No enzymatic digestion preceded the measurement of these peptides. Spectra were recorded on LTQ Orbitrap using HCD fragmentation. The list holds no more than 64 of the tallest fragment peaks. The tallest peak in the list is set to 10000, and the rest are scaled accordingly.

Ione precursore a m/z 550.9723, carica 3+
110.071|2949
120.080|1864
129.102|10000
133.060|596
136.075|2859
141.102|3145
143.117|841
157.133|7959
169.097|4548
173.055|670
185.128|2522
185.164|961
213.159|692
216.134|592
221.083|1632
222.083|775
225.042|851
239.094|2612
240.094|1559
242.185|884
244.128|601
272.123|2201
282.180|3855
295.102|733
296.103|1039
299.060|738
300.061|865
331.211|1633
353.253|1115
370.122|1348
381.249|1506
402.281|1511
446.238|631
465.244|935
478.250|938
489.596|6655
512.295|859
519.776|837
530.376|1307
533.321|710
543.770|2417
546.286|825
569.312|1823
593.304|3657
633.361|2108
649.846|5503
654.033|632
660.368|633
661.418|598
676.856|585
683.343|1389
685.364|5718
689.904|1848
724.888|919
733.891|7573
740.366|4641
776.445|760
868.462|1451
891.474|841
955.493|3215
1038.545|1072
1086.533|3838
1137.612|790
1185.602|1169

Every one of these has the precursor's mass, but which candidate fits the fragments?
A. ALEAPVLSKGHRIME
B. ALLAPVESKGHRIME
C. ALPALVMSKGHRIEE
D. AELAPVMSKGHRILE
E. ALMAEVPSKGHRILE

Answer: C

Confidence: very strong
What each peak is: 110.071 = immonium H | 141.102 = int(PA-CO) | 157.133 = a2 | 169.097 = int(PA) | 185.128 = b2 | 185.164 = int(LV-CO) | 213.159 = int(LV) | 216.134 = int(SK) | 282.180 = b3 | 381.249 = int(PALV) | 446.238 = int(VMSK) | 478.250 = y8++ | 489.596 = y13+++ | 543.770 = y9++ | 546.286 = y4 | 593.304 = y10++ | 649.846 = y11++ | 676.856 = y12-NH3++ | 683.343 = y5 | 685.364 = y12++ | 724.888 = y13-H2O++ | 733.891 = y13++ | 740.366 = y6 | 868.462 = y7 | 955.493 = y8 | 1086.533 = y9 | 1185.602 = y10
Probably mixed in: DGVIKVFNDMKVRK (3+, m/z 550.31): 173.055 = b2 | 272.123 = b3 | 402.281 = y3 | 530.376 = y4 | 661.418 = y5 | 776.445 = y6